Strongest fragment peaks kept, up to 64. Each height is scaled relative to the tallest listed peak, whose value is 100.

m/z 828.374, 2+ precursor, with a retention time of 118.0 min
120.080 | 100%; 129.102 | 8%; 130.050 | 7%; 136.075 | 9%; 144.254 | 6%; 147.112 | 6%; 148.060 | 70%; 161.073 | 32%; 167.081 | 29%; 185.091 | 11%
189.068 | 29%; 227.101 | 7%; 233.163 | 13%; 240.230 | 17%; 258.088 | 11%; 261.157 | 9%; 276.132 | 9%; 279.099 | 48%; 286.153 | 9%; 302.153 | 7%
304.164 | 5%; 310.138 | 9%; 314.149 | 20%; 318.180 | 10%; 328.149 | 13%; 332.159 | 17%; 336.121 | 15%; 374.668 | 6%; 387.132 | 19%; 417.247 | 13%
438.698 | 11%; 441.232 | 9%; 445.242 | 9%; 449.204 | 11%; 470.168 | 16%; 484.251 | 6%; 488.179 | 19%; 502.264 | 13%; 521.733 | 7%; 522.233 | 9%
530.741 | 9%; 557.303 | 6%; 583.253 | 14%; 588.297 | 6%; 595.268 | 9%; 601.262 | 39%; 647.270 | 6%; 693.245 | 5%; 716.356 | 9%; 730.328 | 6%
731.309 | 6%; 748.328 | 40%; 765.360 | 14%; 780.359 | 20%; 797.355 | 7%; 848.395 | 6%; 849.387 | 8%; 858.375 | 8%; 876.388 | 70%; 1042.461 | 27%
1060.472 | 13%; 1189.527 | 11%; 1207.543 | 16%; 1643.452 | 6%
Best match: C[Carbamidomethyl]PETLFQPSFIGME (very high)
Modified residues: carbamidomethylation on C1
Formula: C74H110N16O23S2
Calculated mass: 1654.7371 Da
Bond coverage: 11 of 13
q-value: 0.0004
Cleavage: one end was not made by the enzyme
Order taken from the database: C1-P2, P8-S9
Identified fragments: 148.060 is y1 +E, 279.099 is y2 +M, 336.121 is y3 +G, 449.204 is y4 +I, 780.359 is y7 +PSF, 258.088 is b2 +C[Carbamidomethyl]P, 387.132 is b3 +E, 488.179 is b4 +T, 601.262 is b5 +L, 748.328 is b6 +F, 876.388 is b7 +Q, 1060.472 is b9 +PS, 1207.543 is b10 +F, 130.050 is y1-H2O, 470.168 is b4-H2O, 583.253 is b5-H2O, 858.375 is b7-H2O, 1042.461 is b9-H2O, 1189.527 is b10-H2O, 848.395 is a7, 161.073 is internal-GM-CO, 167.081 is internal-PS-H2O, 185.091 is internal-PS, 189.068 is internal-GM, 227.101 is internal-PE, 233.163 is internal-LF-CO, 261.157 is internal-LF, 276.132 is internal-FQ, 302.153 is internal-IGM, 310.138 is internal-PET-H2O, 314.149 is internal-PSF-H2O, 318.180 is internal-FIG, 328.149 is internal-PET, 332.159 is internal-PSF, 441.232 is internal-PETL, 445.242 is internal-PSFI, 502.264 is internal-PSFIG, 588.297 is internal-PETLF, 716.356 is internal-PETLFQ, 120.080 is imm F

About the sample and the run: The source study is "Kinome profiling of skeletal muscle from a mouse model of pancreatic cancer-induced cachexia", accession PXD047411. The biological material was derived from Mus musculus. Conditions of this sample: strain: C57BL/6J; material: quadriceps muscle; extract: multiplexed kinase inhibitor bead enrichment. Proteolysis was carried out with trypsin. Setup: Q Exactive HF, HCD.